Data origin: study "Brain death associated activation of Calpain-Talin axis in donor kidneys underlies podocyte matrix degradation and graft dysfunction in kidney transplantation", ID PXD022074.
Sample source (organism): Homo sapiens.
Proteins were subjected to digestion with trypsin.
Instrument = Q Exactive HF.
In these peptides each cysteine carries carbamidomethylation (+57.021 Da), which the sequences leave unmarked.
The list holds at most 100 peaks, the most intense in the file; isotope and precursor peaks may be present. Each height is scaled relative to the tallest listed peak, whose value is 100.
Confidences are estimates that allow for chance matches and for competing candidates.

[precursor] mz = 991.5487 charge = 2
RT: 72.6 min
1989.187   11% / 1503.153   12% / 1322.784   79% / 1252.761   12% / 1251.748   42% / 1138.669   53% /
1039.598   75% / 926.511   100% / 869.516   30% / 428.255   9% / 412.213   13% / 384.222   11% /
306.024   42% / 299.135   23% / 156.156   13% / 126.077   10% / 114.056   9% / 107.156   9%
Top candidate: M[Oxidation]TPSNIAIVLGPNLLWAR
How sure: probable, 90%
Modifications: oxidation on M1
Elemental formula: C90H148N24O24S
Taxon: Homo sapiens
Peak identities:
926.511: y8
1322.784: y12
1039.598: y9
1138.669: y10
1251.748: y11
299.135: internal PSN
1252.761: y11 isotope